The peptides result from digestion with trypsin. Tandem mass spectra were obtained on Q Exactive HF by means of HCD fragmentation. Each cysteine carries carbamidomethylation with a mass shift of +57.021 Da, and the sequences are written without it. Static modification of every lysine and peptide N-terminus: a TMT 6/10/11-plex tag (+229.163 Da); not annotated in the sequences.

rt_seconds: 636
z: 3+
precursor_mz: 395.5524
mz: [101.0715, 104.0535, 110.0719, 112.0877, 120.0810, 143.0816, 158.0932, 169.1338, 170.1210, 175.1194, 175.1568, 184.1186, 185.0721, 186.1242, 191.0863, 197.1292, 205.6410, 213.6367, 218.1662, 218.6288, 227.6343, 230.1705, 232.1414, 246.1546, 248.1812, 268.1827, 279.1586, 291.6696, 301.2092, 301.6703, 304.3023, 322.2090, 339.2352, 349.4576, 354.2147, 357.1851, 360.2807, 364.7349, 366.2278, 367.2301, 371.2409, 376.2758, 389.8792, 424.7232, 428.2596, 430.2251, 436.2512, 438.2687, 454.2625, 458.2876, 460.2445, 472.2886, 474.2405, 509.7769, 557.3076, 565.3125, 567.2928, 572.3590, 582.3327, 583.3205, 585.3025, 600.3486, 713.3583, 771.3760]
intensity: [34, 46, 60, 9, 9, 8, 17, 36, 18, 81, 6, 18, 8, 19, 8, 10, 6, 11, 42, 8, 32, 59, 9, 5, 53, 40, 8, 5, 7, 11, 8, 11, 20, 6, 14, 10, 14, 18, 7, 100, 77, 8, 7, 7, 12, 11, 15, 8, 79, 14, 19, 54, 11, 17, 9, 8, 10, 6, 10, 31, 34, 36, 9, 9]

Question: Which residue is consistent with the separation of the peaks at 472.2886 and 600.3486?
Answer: Here the gap is 128.0600, a match for glutamine (Q) with its residue mass of 128.0586.

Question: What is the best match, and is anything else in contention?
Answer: HSMQTPVR, confident, 99%

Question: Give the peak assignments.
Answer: immonium Q at 101.0715 | immonium M at 104.0535 | immonium H at 110.0719 | immonium R-17 at 112.0877 | y1-17 at 158.0932 | internal PV-28 at 169.1338 | y1 at 175.1194 | b1^2 at 184.1186 | y3^2 at 186.1242 | internal PV at 197.1292 | b2-18^2 at 218.6288 | b2^2 at 227.6343 | intact tag at 230.1705 | y5-18^2 at 291.6696 | a1 at 339.2352 | y3-17 at 354.2147 | b4^2 at 357.1851 | b1 at 367.2301 | y3 at 371.2409 | p-17^3 at 389.8792 | b2-18 at 436.2512 | b2 at 454.2625 | y4 at 472.2886 | a3 at 557.3076 | b3-18 at 567.2928 | y5-18 at 582.3327 | y5-17 at 583.3205 | b3 at 585.3025 | y5 at 600.3486 | b4 at 713.3583

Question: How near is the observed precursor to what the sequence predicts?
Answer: Calculated m/z: 395.5518; error: +1.6 ppm.

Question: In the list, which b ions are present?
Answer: b1, b2, b3 and b4.